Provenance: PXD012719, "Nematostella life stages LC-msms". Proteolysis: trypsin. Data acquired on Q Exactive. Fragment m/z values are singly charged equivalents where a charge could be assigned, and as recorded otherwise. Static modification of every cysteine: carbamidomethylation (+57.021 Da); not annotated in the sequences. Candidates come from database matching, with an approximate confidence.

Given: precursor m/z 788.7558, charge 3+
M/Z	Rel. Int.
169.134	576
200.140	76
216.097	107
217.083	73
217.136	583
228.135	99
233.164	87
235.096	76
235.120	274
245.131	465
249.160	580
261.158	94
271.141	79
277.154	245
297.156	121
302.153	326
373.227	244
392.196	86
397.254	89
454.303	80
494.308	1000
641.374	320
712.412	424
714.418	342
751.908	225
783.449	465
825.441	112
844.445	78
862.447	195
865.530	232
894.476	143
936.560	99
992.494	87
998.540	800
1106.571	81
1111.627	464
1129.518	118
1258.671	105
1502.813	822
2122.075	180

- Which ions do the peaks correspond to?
  y3 397.254
y4 494.308
y5 641.374
y6 712.412
y7 783.449
y9 998.540
y10 1111.627
y13 1502.813
y13^2+ 751.908
y14^2+ 825.441
b2 245.131
b3 302.153
b8 862.447
b10 1106.571
y8-17 894.476
a2 217.136
internal NL-28 200.140
internal SQ 216.097
internal NL 228.135
internal FL-28 233.164
internal PH 235.120
internal FL 261.158
internal GVN 271.141
internal FPF 392.196

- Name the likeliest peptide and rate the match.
    LMGVNLSFPFFLSQAAFPHLK, 99%

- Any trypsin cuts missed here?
  Missed sites: 0.

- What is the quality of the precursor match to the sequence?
  Theory gives m/z 788.7573; the error is then -1.9 ppm.

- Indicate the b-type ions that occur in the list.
  b2, b3, b8 and b10.

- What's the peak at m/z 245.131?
  Identity of m/z 245.131: b2 - the first 2 residues (LM), charge 1+.